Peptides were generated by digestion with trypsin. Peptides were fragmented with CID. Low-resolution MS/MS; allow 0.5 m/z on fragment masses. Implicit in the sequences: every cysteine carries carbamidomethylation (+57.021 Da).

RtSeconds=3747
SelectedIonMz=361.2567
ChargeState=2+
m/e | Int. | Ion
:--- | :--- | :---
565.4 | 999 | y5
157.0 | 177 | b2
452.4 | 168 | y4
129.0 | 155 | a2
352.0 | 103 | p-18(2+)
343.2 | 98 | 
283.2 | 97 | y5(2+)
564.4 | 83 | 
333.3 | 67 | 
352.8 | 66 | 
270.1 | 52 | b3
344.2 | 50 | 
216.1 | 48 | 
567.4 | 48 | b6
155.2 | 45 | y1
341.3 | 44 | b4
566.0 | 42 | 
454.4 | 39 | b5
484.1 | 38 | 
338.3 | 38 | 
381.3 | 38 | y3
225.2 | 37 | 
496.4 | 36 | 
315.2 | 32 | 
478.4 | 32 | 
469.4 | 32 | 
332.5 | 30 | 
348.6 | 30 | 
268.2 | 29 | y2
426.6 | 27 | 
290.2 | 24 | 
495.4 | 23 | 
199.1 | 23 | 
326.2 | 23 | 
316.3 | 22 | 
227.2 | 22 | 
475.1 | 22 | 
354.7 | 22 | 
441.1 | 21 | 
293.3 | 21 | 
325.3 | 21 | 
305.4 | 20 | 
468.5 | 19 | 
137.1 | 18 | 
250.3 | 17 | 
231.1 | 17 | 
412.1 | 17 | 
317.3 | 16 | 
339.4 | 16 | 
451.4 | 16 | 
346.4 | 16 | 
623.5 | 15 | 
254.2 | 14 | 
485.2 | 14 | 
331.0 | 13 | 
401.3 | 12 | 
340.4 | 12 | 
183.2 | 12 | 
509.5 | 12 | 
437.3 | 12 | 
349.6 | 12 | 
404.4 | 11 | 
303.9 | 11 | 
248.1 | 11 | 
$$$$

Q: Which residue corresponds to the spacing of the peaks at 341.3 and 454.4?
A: The peaks are 113.1 apart, matching leucine or isoleucine (L/I) with residue mass 113.1.

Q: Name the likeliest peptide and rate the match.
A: GVIAIIK(+8.01), probability 99%

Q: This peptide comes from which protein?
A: Uncharacterized protein (NWMN_0387, A0A0H3K6Z2), residues 180 to 186.

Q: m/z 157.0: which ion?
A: Ion: b2. m/z: 157.0. Corresponds to the first 2 residues (GV), charge 1+.

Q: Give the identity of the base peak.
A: The ion y5 gives the peak at m/z 565.4; it corresponds to the last 5 residues (IAIIK), charge 1+.